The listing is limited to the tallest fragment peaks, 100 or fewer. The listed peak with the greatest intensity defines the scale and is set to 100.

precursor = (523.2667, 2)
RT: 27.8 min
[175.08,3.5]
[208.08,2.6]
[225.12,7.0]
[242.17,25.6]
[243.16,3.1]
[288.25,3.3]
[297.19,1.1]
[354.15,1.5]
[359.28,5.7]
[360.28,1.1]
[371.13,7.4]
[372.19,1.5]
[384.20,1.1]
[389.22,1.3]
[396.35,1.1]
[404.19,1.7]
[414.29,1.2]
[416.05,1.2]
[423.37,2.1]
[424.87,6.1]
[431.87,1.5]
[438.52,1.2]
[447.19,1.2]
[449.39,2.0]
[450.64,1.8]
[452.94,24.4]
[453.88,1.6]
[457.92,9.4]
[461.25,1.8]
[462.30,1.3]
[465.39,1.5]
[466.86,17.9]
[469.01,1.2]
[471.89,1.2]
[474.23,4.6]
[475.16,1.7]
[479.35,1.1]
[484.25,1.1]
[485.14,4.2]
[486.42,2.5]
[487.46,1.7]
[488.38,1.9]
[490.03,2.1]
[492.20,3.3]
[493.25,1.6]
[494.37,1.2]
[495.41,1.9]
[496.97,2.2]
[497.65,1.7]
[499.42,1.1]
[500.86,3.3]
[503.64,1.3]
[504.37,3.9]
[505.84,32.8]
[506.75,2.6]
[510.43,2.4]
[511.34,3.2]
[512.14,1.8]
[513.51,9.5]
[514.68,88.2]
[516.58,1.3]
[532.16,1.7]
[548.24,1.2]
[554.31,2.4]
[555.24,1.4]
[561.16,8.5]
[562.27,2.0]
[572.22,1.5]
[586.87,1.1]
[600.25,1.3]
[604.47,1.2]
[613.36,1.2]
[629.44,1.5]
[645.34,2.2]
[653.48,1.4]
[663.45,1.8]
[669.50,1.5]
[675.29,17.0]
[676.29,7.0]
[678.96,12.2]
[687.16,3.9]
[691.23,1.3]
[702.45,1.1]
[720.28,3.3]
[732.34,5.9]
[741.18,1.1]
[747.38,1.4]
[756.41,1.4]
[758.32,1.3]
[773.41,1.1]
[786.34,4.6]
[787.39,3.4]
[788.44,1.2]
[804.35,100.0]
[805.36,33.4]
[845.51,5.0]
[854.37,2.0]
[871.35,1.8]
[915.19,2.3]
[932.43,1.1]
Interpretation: LQENSDAIR (0.85) / LQENSDALR (0.10)
The sequence fits with Ile and with Leu.
Precursor error: -1.1 ppm | Cleavages seen: 8 of 8 | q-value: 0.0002 | Observed mass: 1044.519 Da
Peak labels under the best match: 175.08 -> y1; 225.12 -> b2-NH3; 242.17 -> b2; 288.25 -> y2; 359.28 -> y3; 360.28 -> y3 iso1; 371.13 -> b3; 372.19 -> b3 iso1; 457.92 -> y8-H2O++; 466.86 -> y8++; 474.23 -> y4; 475.16 -> y4 iso1; 485.14 -> b4; 514.68 -> precursor-H2O++; 554.31 -> b5-H2O; 561.16 -> y5; 562.27 -> y5 iso1; 675.29 -> y6; 676.29 -> y6 iso1; 687.16 -> b6; 786.34 -> y7-H2O; 804.35 -> y7; 805.36 -> y7 iso1

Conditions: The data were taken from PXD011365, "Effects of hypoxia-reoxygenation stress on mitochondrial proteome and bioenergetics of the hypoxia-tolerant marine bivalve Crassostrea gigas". Sampled organism(s): Magallana gigas. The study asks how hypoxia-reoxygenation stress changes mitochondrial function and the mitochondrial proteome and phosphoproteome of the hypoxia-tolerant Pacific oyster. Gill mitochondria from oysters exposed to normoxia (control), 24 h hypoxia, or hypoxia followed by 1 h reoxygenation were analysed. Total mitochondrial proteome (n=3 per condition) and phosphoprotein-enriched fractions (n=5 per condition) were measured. Sample details: material: gill mitochondria; extract: phosphoprotein-enriched mitochondrial proteins. Digestion: trypsin. Method used for fragmentation: CID. Fragment masses are of low resolution, good to about 0.5 m/z.